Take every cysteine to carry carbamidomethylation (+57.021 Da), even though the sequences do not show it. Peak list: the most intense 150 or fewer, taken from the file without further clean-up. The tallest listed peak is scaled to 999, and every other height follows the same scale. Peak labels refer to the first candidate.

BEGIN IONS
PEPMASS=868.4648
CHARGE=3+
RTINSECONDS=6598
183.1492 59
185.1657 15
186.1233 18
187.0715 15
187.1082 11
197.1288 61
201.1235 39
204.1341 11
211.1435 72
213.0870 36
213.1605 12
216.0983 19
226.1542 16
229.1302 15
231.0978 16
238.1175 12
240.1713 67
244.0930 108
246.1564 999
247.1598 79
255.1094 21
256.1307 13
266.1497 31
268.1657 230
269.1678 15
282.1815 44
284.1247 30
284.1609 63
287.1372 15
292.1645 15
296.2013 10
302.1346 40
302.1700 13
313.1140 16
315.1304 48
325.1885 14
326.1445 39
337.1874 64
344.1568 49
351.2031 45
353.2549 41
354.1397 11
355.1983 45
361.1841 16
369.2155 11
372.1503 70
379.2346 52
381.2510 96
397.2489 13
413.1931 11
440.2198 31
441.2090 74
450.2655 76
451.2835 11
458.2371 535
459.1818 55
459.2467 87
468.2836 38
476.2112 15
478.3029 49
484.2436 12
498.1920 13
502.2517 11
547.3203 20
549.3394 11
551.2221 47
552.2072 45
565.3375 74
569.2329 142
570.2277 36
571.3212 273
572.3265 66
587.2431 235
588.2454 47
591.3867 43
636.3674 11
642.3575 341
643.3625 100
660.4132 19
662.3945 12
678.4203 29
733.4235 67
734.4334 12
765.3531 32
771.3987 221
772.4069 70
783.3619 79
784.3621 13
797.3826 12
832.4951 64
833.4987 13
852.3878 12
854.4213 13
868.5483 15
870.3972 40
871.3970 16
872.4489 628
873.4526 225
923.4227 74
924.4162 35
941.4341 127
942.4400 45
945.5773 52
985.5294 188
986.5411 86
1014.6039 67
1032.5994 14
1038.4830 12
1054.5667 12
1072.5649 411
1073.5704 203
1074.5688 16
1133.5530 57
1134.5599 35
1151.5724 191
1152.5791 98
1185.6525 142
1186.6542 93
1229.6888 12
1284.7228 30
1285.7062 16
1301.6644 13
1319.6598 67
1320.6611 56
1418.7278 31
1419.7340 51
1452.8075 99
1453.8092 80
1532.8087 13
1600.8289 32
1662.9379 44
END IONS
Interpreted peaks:
| m/z | ion |
|---|---|
| 246.1564 | y2 |
| 361.1841 | y3 |
| 458.2371 | y4 |
| 571.3212 | y5 |
| 642.3575 | y6 |
| 771.3987 | y7 |
| 872.4489 | y8 |
| 985.5294 | y9 |
| 1072.5649 | y10 |
| 1185.6525 | y11 |
| 1284.7228 | y12 |
| 1452.8075 | y14 |
| 1662.9379 | y16 |
| 244.0930 | b3 |
| 315.1304 | b4 |
| 372.1503 | b5 |
| 459.1818 | b6 |
| 587.2431 | b7 |
| 783.3619 | b9 |
| 870.3972 | b10 |
| 941.4341 | b11 |
| 1038.4830 | b12 |
| 1151.5724 | b13 |
| 1319.6598 | b15 |
| 1418.7278 | b16 |
| 229.1302 | y2-17 |
| 344.1568 | y3-17 |
| 441.2090 | y4-17 |
| 354.1397 | b5-18 |
| 569.2329 | b7-18 |
| 765.3531 | b9-18 |
| 852.3878 | b10-18 |
| 923.4227 | b11-18 |
| 1133.5530 | b13-18 |
| 1600.8289 | b18-18 |
| 216.0983 | a3 |
| 287.1372 | a4 |
| 183.1492 | internal-PL-28 |
| 185.1657 | internal-VI-28 |
| 187.0715 | internal-AD |
| 187.1082 | internal-VS |
| 197.1288 | internal-PV |
| 201.1235 | internal-IS |
| 211.1435 | internal-PL |
| 213.0870 | internal-PD |
| 213.1605 | internal-VI |
| 231.0978 | internal-TE |
| 238.1175 | internal-SAP-18 |
| 256.1307 | internal-SAP |
| 266.1497 | internal-PVS-18 |
| 268.1657 | internal-PAV |
| 282.1815 | internal-APL |
| 284.1247 | internal-PDA |
| 284.1609 | internal-PVS |
| 302.1346 | internal-TEA |
| 302.1700 | internal-SIT |
| 325.1885 | internal-QPV |
| 355.1983 | internal-PVSA |
| 369.2155 | internal-SAPL |
| 379.2346 | internal-APLP |
| 381.2510 | internal-LPAV |
| 468.2836 | internal-PAVIS |
| 478.3029 | internal-PLPAV |
| 565.3375 | internal-PVSAPL |
| 591.3867 | internal-PLPAVI |
| 247.1598 | y2 isotope |
| 269.1678 | internal-PAV isotope |
| 572.3265 | y5 isotope |
| 588.2454 | b7 isotope |
| 643.3625 | y6 isotope |
| 772.4069 | y7 isotope |
| 784.3621 | b9 isotope |
| 871.3970 | b10 isotope |
| 873.4526 | y8 isotope |
| 942.4400 | b11 isotope |
| 986.5411 | y9 isotope |
| 1073.5704 | y10 isotope |
| 1074.5688 | y10 2nd isotope |
| 1134.5599 | b13-18 isotope |
| 1152.5791 | b13 isotope |
| 1186.6542 | y11 isotope |
| 1320.6611 | b15 isotope |
| 1419.7340 | b16 isotope |
| 1453.8092 | y14 isotope |
Sequence: GADAGSQPVSAPLPAVISITEALPDAR [secure, 99%]
Modifications: none
Chemical formula: C113H187N31O39
Theoretical neutral mass: 2602.3602 Da
Error: +4.7 ppm
Explained intensity: 86%
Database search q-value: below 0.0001
Residues whose order the peaks leave open: G1-D3, P8-V9, P14-A15, A26-R27

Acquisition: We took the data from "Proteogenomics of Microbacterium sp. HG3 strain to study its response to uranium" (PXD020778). The origin of the sample is Microbacterium sp. Recorded for this sample: strain: HG3. Peptides were generated by digestion with trypsin. Measured on Q Exactive HF.